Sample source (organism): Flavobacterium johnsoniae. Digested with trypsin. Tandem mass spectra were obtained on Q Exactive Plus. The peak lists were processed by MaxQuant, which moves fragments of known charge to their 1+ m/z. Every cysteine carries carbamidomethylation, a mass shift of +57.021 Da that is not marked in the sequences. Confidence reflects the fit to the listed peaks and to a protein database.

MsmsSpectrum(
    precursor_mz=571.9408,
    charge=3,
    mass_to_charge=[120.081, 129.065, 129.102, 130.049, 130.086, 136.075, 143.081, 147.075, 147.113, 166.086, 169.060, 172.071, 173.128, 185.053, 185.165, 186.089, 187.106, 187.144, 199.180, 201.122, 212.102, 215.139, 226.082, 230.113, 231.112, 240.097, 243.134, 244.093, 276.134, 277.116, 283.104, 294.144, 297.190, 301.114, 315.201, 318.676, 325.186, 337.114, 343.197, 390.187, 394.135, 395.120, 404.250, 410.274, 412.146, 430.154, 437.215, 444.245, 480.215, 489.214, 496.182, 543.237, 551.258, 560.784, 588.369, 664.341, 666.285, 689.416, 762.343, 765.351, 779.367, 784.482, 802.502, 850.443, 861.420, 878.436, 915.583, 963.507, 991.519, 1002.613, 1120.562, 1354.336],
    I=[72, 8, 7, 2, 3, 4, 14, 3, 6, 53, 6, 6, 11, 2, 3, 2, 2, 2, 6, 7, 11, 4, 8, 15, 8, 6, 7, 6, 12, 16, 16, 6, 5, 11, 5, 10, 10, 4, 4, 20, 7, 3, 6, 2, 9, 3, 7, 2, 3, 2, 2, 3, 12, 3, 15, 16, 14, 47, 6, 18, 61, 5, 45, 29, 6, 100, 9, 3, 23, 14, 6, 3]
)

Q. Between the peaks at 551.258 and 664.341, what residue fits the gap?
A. The residue mass of leucine or isoleucine (L/I) is 113.084, which matches the gap of 113.083.

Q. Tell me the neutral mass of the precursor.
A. With 1.00728 as the proton mass, (m/z − 1.00728) × 3 = 1712.801 Da.

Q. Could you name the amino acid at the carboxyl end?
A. That is phenylalanine (F).

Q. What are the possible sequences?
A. LGEHNIDVLEGNEQF, confident, 99%

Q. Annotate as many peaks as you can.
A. 878.436 is b8 | 120.081 is F immonium | 779.367 is b7 | 166.086 is y1 | 850.443 is a8 | 991.519 is b9 | 390.187 is b7++ | 664.341 is b6 | 283.104 is int EGN-H2O | 277.116 is y2-NH3 | 551.258 is b5 | 276.134 is b5++ | 301.114 is int EGN | 226.082 is int NE-H2O | 243.134 is int LE | 437.215 is b4 | 294.144 is y2 | 172.071 is int GN | 762.343 is b7-NH3 | 1120.562 is b10 | 244.093 is int NE | 215.139 is int LE-CO | 560.784 is b10++ | 430.154 is int EGNE